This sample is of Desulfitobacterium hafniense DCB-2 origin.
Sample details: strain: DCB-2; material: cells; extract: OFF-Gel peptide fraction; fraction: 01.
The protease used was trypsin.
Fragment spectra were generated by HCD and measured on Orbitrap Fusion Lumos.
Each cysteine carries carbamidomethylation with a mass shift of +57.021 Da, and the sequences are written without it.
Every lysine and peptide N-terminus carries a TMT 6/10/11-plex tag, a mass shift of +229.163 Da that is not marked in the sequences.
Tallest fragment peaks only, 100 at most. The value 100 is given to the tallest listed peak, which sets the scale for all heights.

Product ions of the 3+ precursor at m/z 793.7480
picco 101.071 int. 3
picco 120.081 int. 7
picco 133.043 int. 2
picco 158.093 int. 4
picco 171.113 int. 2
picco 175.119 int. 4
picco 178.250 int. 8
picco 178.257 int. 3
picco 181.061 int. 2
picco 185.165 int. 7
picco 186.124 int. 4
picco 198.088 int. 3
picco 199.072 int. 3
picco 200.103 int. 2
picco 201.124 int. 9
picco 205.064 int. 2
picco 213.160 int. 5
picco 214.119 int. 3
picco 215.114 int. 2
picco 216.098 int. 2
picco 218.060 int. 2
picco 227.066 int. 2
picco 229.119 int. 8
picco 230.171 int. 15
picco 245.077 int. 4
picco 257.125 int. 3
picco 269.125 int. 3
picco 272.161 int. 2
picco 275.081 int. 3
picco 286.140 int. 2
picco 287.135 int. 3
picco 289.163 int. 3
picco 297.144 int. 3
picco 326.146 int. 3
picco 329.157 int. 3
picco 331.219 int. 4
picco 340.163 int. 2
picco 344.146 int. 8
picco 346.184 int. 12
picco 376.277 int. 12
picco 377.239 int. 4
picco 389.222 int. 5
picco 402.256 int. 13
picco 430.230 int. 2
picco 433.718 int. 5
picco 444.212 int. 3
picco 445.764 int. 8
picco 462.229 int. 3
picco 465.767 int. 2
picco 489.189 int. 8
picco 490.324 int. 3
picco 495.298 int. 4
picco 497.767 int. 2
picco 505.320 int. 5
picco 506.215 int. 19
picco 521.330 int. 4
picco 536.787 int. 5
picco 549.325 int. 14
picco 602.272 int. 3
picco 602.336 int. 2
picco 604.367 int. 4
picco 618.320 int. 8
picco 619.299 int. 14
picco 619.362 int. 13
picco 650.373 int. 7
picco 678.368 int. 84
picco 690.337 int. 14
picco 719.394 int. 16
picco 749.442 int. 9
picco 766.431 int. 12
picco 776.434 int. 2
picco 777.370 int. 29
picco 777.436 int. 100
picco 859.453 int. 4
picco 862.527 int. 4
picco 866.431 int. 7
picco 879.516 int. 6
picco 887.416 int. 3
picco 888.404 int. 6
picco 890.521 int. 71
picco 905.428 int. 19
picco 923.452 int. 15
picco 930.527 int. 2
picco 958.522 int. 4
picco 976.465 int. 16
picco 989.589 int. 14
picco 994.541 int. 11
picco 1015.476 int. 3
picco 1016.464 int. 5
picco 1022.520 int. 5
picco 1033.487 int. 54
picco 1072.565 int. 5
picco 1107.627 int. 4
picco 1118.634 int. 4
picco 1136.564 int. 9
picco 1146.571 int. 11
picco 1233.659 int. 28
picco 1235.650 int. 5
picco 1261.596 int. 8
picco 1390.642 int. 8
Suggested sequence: TAFEVLVEDIGAQSAICGGGR - confident, 99%
Precursor mass error: +5.0 ppm
Bonds covered: 19 of 20
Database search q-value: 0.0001
Protein match: Histidine--tRNA ligase (hisS, B8FQR7)
Location: 265-285
Taxon: Desulfitobacterium hafniense
Order not fixed by the main ion series: none
Peak identities:
101.071 Q immonium
120.081 F immonium
133.043 C(cam) immonium
158.093 y1-17
171.113 int(IG)
175.119 y1
185.165 int(VL-28)
198.088 int(QS-18)
200.103 int(AQ)
201.124 int(EV-28)
213.160 int(VL)
215.114 y2-17
216.098 int(QS)
218.060 int(CG)
227.066 int(ED-18)
229.119 int(EV)
230.171 tag ion
245.077 int(ED)
257.125 int(GAQ)
269.125 int(AQS-18)
272.161 int(SAI)
275.081 int(CGG)
286.140 int(DIG)
287.135 int(AQS)
289.163 y3
329.157 y4-17
331.219 b1
344.146 int(VED)
346.184 y4
402.256 b2
444.212 y9-18(2+)
489.189 y5-17
506.215 y5
521.330 a3
549.325 b3
602.272 y6-17
619.299 y6
650.373 a4
678.368 b4
690.337 y7
749.442 a5
777.370 y8
777.436 b5
862.527 a6
887.416 y9-18
888.404 y9-17
890.521 b6
905.428 y9
976.465 y10
989.589 b7
1015.476 y11-18
1016.464 y11-17
1033.487 y11
1118.634 b8
1146.571 y12
1233.659 b9
1261.596 y13
1390.642 y14